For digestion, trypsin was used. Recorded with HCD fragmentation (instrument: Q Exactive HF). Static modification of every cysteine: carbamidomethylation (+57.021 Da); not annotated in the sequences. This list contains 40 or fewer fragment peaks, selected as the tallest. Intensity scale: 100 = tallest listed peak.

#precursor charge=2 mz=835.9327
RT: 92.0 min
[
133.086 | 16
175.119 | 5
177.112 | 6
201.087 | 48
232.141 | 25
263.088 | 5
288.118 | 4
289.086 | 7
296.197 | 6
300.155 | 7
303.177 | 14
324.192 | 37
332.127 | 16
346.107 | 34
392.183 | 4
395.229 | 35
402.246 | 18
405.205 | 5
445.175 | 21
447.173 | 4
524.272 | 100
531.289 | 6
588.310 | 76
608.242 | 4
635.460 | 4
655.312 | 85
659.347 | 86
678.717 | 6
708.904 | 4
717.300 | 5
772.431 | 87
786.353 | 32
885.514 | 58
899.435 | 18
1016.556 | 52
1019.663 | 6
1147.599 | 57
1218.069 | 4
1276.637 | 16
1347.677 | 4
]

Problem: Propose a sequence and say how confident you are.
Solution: [Gln->pyro-Glu]-QLVAEMMILAGEVAGR (prob. 99%)

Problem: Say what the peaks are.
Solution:
m/z 524.272: b(5)
m/z 772.431: y(8)
m/z 659.347: y(7)
m/z 655.312: b(6)
m/z 588.310: y(6)
m/z 885.514: y(9)
m/z 1147.599: y(11)
m/z 1016.556: y(10)
m/z 201.087: internal-AE
m/z 324.192: b(3)
m/z 395.229: b(4)
m/z 786.353: b(7)
m/z 232.141: y(2)
m/z 402.246: y(4)
m/z 899.435: b(8)
m/z 332.127: internal-AEM
m/z 1276.637: y(12)
m/z 303.177: y(3)
m/z 300.155: internal-VAE
m/z 531.289: y(5)
m/z 296.197: a(3)
m/z 263.088: internal-MM
m/z 175.119: y(1)
m/z 1347.677: y(13)

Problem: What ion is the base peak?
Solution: Ion b(5) is the peak at m/z 524.272: the first 5 residues (QLVAE), charge 1+.

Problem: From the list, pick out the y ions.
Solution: y1, y2, y3, y4, y5, y6, y7, y8, y9, y10, y11, y12 and y13.

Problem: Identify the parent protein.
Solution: Uncharacterized ribonuclease sll1290 (sll1290, P73177), residues 452 to 467.

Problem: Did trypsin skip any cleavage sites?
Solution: Zero.